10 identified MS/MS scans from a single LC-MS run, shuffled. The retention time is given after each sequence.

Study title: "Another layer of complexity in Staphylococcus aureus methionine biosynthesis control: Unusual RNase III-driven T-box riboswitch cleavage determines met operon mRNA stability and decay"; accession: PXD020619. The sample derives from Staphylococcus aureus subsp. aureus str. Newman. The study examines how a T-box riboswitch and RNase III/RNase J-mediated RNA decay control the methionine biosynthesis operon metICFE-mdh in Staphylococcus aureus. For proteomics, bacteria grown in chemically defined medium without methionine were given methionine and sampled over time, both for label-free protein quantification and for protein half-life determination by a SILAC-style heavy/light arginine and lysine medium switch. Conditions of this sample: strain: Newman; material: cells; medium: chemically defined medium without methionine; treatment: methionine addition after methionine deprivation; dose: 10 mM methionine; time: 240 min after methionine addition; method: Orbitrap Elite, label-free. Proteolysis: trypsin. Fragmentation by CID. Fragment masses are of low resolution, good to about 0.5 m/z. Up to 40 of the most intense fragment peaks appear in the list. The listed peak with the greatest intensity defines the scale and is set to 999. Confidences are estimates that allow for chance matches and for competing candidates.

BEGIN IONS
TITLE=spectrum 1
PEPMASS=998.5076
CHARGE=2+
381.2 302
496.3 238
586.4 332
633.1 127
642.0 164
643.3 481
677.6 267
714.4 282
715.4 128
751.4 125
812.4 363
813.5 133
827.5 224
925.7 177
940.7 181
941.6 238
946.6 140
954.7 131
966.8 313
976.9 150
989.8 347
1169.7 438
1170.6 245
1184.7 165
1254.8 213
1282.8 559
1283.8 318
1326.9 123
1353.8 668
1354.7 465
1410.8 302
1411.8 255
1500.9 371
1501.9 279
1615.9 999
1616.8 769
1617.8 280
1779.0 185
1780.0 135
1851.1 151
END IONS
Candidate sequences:
#1 GGMALRPEQTQLAFDYAK - 90%
Identified fragments: 381.2 [y3] | 496.3 [y4] | 643.3 [y5] | 714.4 [y6] | 827.5 [y7] | 1184.7 [y10] | 1410.8 [y12] | 941.6 [y16^2] | 586.4 [b6] | 812.4 [b8] | 940.7 [b9] | 1169.7 [b11] | 1282.8 [b12] | 642.0 [b12^2] | 1353.8 [b13] | 677.6 [b13^2] | 1500.9 [b14] | 1615.9 [b15] | 1779.0 [b16] | 925.7 [b17^2] | 633.1 [b12-H2O^2] | 1254.8 [a12] | 989.8 [precursor-H2O^2] | 715.4 [y6 M+1] | 813.5 [b8 M+1] | 1170.6 [b11 M+1] | 1283.8 [b12 M+1] | 1354.7 [b13 M+1] | 1411.8 [y12 M+1] | 1501.9 [b14 M+1] | 1616.8 [b15 M+1] | 1780.0 [b16 M+1]
Retention time: 77.9 min

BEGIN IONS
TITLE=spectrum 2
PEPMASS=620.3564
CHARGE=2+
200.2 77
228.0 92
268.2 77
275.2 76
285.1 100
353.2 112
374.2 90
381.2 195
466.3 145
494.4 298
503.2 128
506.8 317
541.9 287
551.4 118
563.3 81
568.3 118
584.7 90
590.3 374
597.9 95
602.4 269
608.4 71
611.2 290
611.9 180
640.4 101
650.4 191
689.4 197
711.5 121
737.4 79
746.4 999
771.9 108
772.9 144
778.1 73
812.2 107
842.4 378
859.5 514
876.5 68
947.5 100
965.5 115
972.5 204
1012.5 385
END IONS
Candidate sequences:
#1 APVILGVSEGAAR - 99%
Identified fragments: 374.2 [y4] | 503.2 [y5] | 590.3 [y6] | 689.4 [y7] | 746.4 [y8] | 859.5 [y9] | 972.5 [y10] | 584.7 [y12^2] | 268.2 [b3] | 381.2 [b4] | 494.4 [b5] | 551.4 [b6] | 650.4 [b7] | 737.4 [b8] | 842.4 [y9-NH3] | 353.2 [a4] | 466.3 [a5] | 611.2 [precursor-H2O^2]
Retention time: 62.0 min

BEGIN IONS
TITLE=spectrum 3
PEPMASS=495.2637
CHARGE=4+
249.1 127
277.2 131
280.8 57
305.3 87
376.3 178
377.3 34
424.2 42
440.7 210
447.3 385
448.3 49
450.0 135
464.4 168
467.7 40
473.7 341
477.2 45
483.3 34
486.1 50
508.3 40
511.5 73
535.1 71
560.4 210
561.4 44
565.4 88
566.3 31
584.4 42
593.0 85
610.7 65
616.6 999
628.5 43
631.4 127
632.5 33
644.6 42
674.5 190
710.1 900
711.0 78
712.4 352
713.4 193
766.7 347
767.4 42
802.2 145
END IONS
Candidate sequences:
#1 MPFHGLKPEFYALAAGTK - 99%
Identified fragments: 305.3 [y3] | 376.3 [y4] | 447.3 [y5] | 560.4 [y6] | 280.8 [y6^2] | 631.4 [y7] | 616.6 [y17^3] | 593.0 [b10^2] | 674.5 [b11^2] | 450.0 [b11^3] | 710.1 [b12^2] | 473.7 [b12^3] | 766.7 [b13^2] | 802.2 [y15^2 or b14^2] | 377.3 [y4 M+1] | 448.3 [y5 M+1] | 561.4 [y6 M+1] | 632.5 [y7 M+1]
Retention time: 81.6 min

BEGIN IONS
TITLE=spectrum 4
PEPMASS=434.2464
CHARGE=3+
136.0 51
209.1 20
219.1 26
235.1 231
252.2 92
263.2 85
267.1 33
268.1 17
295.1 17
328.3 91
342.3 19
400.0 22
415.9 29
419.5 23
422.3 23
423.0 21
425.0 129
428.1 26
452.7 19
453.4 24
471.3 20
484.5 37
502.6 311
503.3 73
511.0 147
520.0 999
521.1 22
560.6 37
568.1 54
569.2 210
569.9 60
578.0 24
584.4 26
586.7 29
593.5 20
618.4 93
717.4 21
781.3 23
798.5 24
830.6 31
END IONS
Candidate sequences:
#1 YVAHLVDDKIK - 99%
Identified fragments: 252.2 [y4^2] | 618.4 [y5] | 717.4 [y6] | 830.6 [y7] | 415.9 [y7^2] | 484.5 [y8^2] | 520.0 [y9^2] | 263.2 [b2] | 471.3 [b4] | 584.4 [b5] | 798.5 [b7] | 578.0 [b10^2] | 511.0 [y9-H2O^2] | 235.1 [a2] | 569.2 [y10^2 or b10-H2O^2]
Retention time: 32.1 min

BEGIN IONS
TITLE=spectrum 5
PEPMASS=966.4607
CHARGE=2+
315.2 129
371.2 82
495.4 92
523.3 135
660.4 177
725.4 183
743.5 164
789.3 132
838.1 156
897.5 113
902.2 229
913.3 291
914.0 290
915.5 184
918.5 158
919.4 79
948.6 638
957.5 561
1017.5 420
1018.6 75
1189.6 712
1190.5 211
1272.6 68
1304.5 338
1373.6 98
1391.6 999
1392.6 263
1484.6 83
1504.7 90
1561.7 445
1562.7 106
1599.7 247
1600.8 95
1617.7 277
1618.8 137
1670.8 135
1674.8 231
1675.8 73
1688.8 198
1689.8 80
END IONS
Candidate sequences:
#1 EKLGISDGDVEETEDAPK - 99%
Identified fragments: 315.2 [y3] | 660.4 [y6] | 789.3 [y7] | 918.5 [y8] | 1017.5 [y9] | 1189.6 [y11] | 1304.5 [y12] | 1391.6 [y13] | 1504.7 [y14] | 1561.7 [y15] | 1674.8 [y16] | 838.1 [y16^2] | 902.2 [y17^2] | 371.2 [b3] | 743.5 [b7] | 915.5 [b9] | 1272.6 [b12] | 1617.7 [b15] | 1688.8 [b16] | 523.3 [b5-H2O] | 725.4 [b7-H2O] | 897.5 [b9-H2O] | 1484.6 [b14-H2O] | 1599.7 [b15-H2O] | 1670.8 [b16-H2O] | 1373.6 [b13 or y13-H2O] | 957.5 [precursor-H2O^2] | 919.4 [y8 M+1] | 1018.6 [y9 M+1] | 1190.5 [y11 M+1] | 1392.6 [y13 M+1] | 1562.7 [y15 M+1] | 1618.8 [b15 M+1] | 1675.8 [y16 M+1] | 1689.8 [b16 M+1]
Retention time: 52.3 min

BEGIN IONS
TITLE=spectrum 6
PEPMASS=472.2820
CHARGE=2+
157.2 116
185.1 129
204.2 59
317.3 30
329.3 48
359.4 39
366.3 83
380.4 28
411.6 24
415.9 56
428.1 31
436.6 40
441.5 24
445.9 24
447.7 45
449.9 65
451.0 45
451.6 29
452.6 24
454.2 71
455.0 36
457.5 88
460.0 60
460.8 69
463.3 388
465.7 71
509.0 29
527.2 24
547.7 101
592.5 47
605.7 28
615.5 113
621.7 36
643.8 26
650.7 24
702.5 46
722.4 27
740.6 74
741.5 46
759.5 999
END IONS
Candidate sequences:
#1 AIGSGQLLGK - 99%
Identified fragments: 204.2 [y2] | 317.3 [y3] | 615.5 [y6] | 702.5 [y7] | 759.5 [y8] | 380.4 [y8^2] | 185.1 [b2] | 329.3 [b4] | 740.6 [b8] | 722.4 [b8-H2O] | 157.2 [a2] | 463.3 [precursor-H2O^2]
Retention time: 40.3 min

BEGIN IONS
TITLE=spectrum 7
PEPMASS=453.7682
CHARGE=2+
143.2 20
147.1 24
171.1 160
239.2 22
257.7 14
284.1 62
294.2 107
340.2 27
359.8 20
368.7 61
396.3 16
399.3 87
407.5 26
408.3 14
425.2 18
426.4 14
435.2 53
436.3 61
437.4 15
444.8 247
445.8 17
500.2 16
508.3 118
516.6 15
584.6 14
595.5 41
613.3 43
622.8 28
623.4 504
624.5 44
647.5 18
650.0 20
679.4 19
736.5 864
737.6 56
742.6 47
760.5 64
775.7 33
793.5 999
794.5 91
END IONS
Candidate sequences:
#1 LGLDTIFK - 99%
Identified fragments: 147.1 [y1] | 294.2 [y2] | 407.5 [y3] | 508.3 [y4] | 623.4 [y5] | 736.5 [y6] | 368.7 [y6^2] | 793.5 [y7] | 171.1 [b2] | 284.1 [b3] | 399.3 [b4] | 613.3 [b6] | 760.5 [b7] | 775.7 [y7-H2O] | 595.5 [b6-H2O] | 742.6 [b7-H2O] | 143.2 [a2] | 444.8 [precursor-H2O^2] | 624.5 [y5 M+1] | 737.6 [y6 M+1] | 794.5 [y7 M+1]
Retention time: 104.6 min

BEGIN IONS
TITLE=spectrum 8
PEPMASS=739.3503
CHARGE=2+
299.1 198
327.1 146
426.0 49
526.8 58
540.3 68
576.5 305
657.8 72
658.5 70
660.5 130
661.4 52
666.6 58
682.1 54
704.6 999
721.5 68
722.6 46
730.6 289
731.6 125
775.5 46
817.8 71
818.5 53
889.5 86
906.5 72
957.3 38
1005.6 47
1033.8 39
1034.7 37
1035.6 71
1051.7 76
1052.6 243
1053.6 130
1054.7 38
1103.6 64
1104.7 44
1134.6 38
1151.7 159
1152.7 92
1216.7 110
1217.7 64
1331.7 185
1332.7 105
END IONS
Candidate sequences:
#1 YYVYNDRELDK - 99%
Identified fragments: 660.5 [y5] | 775.5 [y6] | 889.5 [y7] | 1052.6 [y8] | 526.8 [y8^2] | 1151.7 [y9] | 576.5 [y9^2] | 327.1 [b2] | 1103.6 [b8] | 1216.7 [b9] | 1331.7 [b10] | 1035.6 [y8-NH3] | 1134.6 [y9-NH3] | 299.1 [a2] | 730.6 [precursor-H2O^2] | 661.4 [y5 M+1] | 1053.6 [y8 M+1] | 1104.7 [b8 M+1] | 1152.7 [y9 M+1] | 1217.7 [b9 M+1] | 1332.7 [b10 M+1]
Retention time: 39.8 min

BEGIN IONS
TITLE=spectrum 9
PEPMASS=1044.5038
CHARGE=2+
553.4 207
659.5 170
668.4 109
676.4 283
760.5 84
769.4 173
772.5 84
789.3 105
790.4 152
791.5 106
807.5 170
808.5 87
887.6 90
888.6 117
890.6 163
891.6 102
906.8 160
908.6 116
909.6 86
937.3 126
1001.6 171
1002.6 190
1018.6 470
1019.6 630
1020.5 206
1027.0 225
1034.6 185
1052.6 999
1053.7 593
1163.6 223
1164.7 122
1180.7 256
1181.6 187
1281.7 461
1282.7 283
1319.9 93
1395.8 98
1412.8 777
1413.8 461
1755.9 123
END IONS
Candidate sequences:
#1 LYVSNVMTQPGETDGYSVK - 99%
Identified fragments: 553.4 [y5] | 668.4 [y6] | 769.4 [y7] | 1052.6 [y10] | 1180.7 [y11] | 1281.7 [y12] | 1412.8 [y13] | 906.8 [y17^2] | 676.4 [b6] | 807.5 [b7] | 908.6 [b8] | 1755.9 [b16] | 1034.6 [y10-H2O] | 1163.6 [y11-NH3] | 1395.8 [y13-NH3] | 659.5 [b6-NH3] | 789.3 [b7-H2O] | 790.4 [b7-NH3] | 890.6 [b8-H2O] | 1018.6 [b9-H2O] | 1019.6 [b9-NH3] | 808.5 [b7 M+1] | 909.6 [b8 M+1] | 1020.5 [b9-NH3 M+1] | 1053.7 [y10 M+1] | 1164.7 [y11-NH3 M+1] | 1181.6 [y11 M+1] | 1282.7 [y12 M+1] | 1413.8 [y13 M+1]
Retention time: 79.0 min

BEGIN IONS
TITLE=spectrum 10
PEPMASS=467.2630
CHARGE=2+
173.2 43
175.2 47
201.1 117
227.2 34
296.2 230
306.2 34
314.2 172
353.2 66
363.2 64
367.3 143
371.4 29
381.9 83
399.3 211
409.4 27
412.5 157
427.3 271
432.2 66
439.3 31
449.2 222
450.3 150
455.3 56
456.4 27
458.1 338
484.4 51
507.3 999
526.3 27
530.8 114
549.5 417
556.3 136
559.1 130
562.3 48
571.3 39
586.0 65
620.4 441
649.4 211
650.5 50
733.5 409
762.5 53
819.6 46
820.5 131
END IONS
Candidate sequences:
#1 ISLIGSGMR - 99%
Identified fragments: 175.2 [y1] | 306.2 [y2] | 363.2 [y3] | 450.3 [y4] | 507.3 [y5] | 620.4 [y6] | 733.5 [y7] | 367.3 [y7^2] | 820.5 [y8] | 201.1 [b2] | 314.2 [b3] | 427.3 [b4] | 484.4 [b5] | 571.3 [b6] | 432.2 [y4-H2O] | 296.2 [b3-H2O] | 409.4 [b4-H2O] | 173.2 [a2] | 399.3 [a4] | 458.1 [precursor-H2O^2]
Retention time: 56.6 min